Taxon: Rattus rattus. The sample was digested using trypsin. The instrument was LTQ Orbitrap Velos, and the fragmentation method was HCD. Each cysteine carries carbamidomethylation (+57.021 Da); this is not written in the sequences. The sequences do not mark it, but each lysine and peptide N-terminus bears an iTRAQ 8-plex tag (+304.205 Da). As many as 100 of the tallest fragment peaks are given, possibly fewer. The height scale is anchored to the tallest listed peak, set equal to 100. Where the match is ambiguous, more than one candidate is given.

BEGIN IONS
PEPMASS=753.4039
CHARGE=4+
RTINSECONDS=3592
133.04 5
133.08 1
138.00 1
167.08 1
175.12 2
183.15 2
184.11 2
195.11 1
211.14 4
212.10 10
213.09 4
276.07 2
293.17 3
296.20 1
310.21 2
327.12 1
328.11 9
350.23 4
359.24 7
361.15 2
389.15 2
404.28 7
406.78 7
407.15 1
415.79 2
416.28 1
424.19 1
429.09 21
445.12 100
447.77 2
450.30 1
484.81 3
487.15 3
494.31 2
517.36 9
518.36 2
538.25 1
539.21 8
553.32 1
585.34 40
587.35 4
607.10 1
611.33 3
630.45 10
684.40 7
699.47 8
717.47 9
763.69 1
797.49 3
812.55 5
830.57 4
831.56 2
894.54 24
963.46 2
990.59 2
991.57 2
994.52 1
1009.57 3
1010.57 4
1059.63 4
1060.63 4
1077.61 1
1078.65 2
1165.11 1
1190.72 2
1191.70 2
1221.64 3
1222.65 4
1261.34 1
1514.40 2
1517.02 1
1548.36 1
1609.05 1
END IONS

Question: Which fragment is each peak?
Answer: 133.04 is immonium C(cam) | 175.12 is y1 | 293.17 is y5++ | 310.21 is PLV internal | 327.12 is DPN internal | 328.11 is PDD internal | 359.24 is y3 | 361.15 is SIC internal | 389.15 is LCD internal | 404.28 is b1 | 424.19 is DPNP internal | 447.77 is y8++ | 487.15 is CDPN internal | 517.36 is b2 | 518.36 is b2 13C | 538.25 is PDDPL internal | 539.21 is PNPDD internal | 585.34 is y5 | 611.33 is y11++ | 630.45 is b3 | 684.40 is y6 | 699.47 is b4-H2O | 717.47 is b4 | 797.49 is y7 | 812.55 is b5-H2O | 830.57 is b5 | 831.56 is b5 13C | 894.54 is y8 | 990.59 is b6 | 1009.57 is y9 | 1190.72 is b8 | 1191.70 is b8 13C | 1221.64 is y11 | 1222.65 is y11 13C

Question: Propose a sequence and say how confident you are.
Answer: VLLSICSLLCDPNPDDPLVPEIAR
Confidence: 0.99

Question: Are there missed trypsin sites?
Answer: Count: 0.

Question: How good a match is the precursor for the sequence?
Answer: Against the calculated m/z of 753.4028, the error is +1.4 ppm.